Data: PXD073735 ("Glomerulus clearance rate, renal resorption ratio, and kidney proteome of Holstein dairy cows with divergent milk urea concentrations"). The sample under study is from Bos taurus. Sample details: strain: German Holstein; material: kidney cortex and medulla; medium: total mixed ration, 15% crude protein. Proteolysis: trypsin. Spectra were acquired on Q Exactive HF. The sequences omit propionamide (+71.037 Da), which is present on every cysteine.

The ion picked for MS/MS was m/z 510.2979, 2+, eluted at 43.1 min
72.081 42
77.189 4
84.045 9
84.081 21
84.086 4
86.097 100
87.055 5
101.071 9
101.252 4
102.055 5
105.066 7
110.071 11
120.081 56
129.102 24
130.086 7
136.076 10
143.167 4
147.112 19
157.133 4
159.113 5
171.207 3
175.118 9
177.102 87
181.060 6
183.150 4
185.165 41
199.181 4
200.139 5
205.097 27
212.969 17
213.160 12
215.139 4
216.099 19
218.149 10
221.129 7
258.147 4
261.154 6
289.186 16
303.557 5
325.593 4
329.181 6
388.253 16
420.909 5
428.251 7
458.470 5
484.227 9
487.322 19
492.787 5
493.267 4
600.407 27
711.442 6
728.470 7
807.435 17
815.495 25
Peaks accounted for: 72.081: imm V, 84.045: imm Q-17, 84.081: imm K-17, 86.097: imm L/I, 101.071: imm Q, 120.081: imm F, 129.102: y1-18, 130.086: y1-17, 147.112: y1, 177.102: a2, 185.165: internal-LV-28, 200.139: y2-18, 205.097: b2, 213.160: internal-LV, 216.099: internal-SQ, 218.149: y2, 289.186: y3, 329.181: internal-SQL, 388.253: y4, 428.251: internal-SQLV, 487.322: y5, 600.407: y6, 711.442: y7-17, 728.470: y7, 815.495: y8
Candidate peptides: {"GFSQLVVAAK": "99%"}
Modified residues: none
Theoretical neutral mass: 1018.5811 Da
Mass error: +0.1 ppm
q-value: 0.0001
Neutral mass: 1018.581 Da
Residues the ladder does not order: G1-F2